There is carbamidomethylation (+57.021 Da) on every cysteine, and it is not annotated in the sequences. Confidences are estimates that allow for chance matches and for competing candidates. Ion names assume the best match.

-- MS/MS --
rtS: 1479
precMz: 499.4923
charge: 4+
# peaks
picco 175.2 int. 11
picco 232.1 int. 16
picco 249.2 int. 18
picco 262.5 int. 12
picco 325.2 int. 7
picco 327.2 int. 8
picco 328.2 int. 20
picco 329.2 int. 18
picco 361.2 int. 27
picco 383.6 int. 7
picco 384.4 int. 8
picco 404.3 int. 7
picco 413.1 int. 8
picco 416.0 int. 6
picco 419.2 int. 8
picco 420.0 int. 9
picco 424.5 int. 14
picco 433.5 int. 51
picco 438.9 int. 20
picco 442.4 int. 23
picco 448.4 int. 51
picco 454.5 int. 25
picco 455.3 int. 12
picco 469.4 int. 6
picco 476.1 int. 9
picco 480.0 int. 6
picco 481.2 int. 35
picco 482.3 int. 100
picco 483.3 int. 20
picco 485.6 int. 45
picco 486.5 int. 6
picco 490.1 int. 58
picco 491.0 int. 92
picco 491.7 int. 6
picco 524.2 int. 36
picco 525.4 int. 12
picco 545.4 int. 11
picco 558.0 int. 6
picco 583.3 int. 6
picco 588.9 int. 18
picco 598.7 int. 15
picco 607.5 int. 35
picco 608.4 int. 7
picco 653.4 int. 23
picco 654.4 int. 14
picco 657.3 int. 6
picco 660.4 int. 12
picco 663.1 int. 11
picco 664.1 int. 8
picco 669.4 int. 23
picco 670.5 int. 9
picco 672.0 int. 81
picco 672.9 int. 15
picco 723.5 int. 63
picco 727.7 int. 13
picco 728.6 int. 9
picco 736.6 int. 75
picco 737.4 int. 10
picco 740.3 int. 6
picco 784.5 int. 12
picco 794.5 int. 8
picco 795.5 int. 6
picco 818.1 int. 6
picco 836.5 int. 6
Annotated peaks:
175.2 y1 +R
232.1 y2 +G
361.2 y3 +E
524.2 y4 +Y
653.4 y5 +E
327.2 y5 2+
657.3 b5
558.0 b9 2+
607.5 b10 2+ +V
672.0 b11 2+ +E
448.4 b11 3+
736.6 b12 2+ +E
818.1 b13 2+ +Y
588.9 b14 3+ +E
525.4 y4 13C
Plausible peptides: {"QKWITERGDVEEYEGR": "99%"}
Modifications: none | Precursor error: -4.6 ppm | Explained intensity: 31% | Cleavages seen: 8 of 15 | Protein's organism: Bacillus subtilis

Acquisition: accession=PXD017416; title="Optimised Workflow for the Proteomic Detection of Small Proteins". The sample was taken from Bacillus subtilis subsp. subtilis str. 168. Sample conditions: strain: 168 trp+; material: cells (intracellular proteins); extract: Arg-C digest; method: LTQ Orbitrap Elite, CID. Fragmentation by CID. Fragment tolerance: 0.5 m/z.